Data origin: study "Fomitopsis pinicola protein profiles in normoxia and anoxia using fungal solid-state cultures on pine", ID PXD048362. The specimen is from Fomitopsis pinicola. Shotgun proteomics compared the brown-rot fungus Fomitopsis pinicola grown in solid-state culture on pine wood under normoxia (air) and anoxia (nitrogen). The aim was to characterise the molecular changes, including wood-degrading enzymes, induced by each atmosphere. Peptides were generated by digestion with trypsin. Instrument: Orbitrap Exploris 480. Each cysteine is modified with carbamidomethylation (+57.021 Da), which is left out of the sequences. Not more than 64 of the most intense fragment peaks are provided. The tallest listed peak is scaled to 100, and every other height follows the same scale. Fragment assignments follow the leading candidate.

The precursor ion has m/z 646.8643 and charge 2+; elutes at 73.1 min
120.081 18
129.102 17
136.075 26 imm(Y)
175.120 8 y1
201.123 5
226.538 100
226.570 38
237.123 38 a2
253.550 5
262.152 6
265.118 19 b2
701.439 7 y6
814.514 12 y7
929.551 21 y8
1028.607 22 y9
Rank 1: TYVDLTNIVVR
Confidence: confident
Other contenders: none
Modified residues: none
Calculated monoisotopic mass: 1291.7136 Da
Mass error: +0.3 ppm
Matched intensity: 45%
Bonds covered: 5 of 10
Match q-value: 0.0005
From protein: Peptide hydrolase (FOMPIDRAFT_1060019, S8E916)
Observed mass: 1291.714 Da